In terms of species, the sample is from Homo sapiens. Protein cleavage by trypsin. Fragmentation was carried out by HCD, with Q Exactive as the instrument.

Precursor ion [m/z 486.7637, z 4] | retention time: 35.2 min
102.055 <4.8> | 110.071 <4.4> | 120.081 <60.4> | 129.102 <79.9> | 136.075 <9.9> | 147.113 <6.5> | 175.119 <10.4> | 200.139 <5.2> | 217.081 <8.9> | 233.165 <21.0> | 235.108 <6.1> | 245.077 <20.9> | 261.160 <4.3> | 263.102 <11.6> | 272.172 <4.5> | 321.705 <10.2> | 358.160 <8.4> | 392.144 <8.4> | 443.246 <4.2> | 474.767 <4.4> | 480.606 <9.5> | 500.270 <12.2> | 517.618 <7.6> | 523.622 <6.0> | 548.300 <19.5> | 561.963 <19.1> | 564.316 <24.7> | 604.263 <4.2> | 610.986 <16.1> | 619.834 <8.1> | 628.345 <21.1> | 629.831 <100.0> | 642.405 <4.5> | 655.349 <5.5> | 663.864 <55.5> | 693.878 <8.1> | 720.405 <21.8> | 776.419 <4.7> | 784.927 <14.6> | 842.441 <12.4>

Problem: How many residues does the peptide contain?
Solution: 16 residues long.

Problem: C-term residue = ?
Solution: Arginine, R.

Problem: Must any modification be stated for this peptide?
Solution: No, none.

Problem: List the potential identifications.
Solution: LFDELAQKQNDLTRPR
ID confidence: 99%

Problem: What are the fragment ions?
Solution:
* 175.119 = y(1)
* 272.172 = y(2)
* 642.405 = y(5)
* 321.705 = y(5)++
* 500.270 = y(8)++
* 564.316 = y(9)++
* 628.345 = y(10)++
* 663.864 = y(11)++
* 720.405 = y(12)++
* 480.606 = y(12)+++
* 784.927 = y(13)++
* 523.622 = y(13)+++
* 842.441 = y(14)++
* 561.963 = y(14)+++
* 610.986 = y(15)+++
* 261.160 = b(2)
* 619.834 = y(10)-NH3++
* 655.349 = y(11)-NH3++
* 776.419 = y(13)-NH3++
* 233.165 = a(2)
* 217.081 = int(DE-CO)
* 235.108 = int(FD-CO)
* 245.077 = int(DE)
* 263.102 = int(FD)
* 358.160 = int(DEL)
* 392.144 = int(FDE)
* 102.055 = E immonium
* 120.081 = F immonium

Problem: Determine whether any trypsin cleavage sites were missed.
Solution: Count: 1. Location: after K8.

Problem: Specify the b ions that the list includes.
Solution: b2.

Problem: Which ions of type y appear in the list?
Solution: y1, y2, y5, y8, y9, y10, y11, y12, y13, y14 and y15.